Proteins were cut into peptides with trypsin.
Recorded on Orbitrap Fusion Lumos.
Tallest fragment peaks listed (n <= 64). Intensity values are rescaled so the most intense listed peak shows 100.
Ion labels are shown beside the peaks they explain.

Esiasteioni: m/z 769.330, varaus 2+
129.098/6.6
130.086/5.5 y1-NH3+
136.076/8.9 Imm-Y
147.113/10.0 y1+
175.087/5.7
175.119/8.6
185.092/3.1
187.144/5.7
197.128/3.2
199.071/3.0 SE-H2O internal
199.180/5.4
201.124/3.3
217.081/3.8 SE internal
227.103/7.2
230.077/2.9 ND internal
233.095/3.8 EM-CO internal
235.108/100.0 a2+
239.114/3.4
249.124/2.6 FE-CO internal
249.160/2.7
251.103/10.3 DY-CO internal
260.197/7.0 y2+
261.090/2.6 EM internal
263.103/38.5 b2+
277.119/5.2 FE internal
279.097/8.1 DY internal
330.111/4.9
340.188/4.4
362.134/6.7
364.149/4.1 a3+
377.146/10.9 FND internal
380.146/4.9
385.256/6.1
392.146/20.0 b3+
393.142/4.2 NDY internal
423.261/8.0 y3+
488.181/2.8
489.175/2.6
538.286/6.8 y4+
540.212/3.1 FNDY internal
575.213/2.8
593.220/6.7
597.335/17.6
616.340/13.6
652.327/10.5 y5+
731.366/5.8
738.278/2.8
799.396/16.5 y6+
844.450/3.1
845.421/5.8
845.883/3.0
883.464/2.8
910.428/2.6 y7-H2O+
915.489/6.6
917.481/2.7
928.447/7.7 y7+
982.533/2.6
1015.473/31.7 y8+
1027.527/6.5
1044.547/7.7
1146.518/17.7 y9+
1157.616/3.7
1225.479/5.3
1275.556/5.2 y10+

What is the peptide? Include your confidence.
#1 DFEMSEFNDYIK (0.99)

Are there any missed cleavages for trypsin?
None.